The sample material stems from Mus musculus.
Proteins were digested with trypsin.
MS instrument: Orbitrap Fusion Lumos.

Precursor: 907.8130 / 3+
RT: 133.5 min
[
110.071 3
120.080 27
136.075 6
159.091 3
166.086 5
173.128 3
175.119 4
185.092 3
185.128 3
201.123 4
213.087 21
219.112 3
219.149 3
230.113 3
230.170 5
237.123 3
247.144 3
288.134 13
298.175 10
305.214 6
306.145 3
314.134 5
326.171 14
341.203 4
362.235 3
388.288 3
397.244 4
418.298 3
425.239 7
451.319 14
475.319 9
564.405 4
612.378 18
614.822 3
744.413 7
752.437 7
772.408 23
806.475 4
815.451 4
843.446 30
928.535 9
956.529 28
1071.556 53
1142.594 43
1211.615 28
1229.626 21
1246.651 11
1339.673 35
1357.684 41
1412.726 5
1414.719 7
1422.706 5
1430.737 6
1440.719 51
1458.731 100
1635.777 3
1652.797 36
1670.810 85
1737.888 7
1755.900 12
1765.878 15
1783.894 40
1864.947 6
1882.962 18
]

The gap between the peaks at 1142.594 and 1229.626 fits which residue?
The match is serine (S): gap 87.032, residue mass 87.032.

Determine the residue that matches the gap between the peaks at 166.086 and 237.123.
The residue mass of alanine (A) is 71.037, which matches the gap of 71.037.

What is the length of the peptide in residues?
It has 23 residues.

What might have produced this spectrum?
(+304.21)-GIHC(+57.02)AIDASQTPDIVFASILAAF
Reliability: 99%

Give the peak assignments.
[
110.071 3 [H immonium]
120.080 27 [F immonium]
136.075 6 [n/a]
159.091 3 [n/a]
166.086 5 [y1]
173.128 3 [internal-SI-CO]
175.119 4 [n/a]
185.092 3 [internal-PD-CO]
185.128 3 [internal-AI]
201.123 4 [internal-SI]
213.087 21 [internal-PD]
219.112 3 [y2-H2O]
219.149 3 [internal-VF-CO]
230.113 3 [internal-QT]
230.170 5 [n/a]
237.123 3 [y2]
247.144 3 [internal-VF]
288.134 13 [internal-FAS-H2O]
298.175 10 [n/a]
305.214 6 [cleaved tag]
306.145 3 [internal-FAS]
314.134 5 [internal-TPD]
326.171 14 [internal-PDI]
341.203 4 [n/a]
362.235 3 [b1]
388.288 3 [n/a]
397.244 4 [n/a]
418.298 3 [n/a]
425.239 7 [internal-PDIV]
451.319 14 [n/a]
475.319 9 [b2]
564.405 4 [n/a]
612.378 18 [b3]
614.822 3 [n/a]
744.413 7 [a4]
752.437 7 [n/a]
772.408 23 [b4]
806.475 4 [n/a]
815.451 4 [a5]
843.446 30 [b5]
928.535 9 [a6]
956.529 28 [b6]
1071.556 53 [b7]
1142.594 43 [b8]
1211.615 28 [b9-H2O]
1229.626 21 [b9]
1246.651 11 [n/a]
1339.673 35 [b10-H2O]
1357.684 41 [b10]
1412.726 5 [n/a]
1414.719 7 [n/a]
1422.706 5 [n/a]
1430.737 6 [a11]
1440.719 51 [b11-H2O]
1458.731 100 [b11]
1635.777 3 [n/a]
1652.797 36 [b13-H2O]
1670.810 85 [b13]
1737.888 7 [n/a]
1755.900 12 [a14]
1765.878 15 [n/a]
1783.894 40 [b14]
1864.947 6 [b15-H2O]
1882.962 18 [b15]
]

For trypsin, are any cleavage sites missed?
The peptide contains none.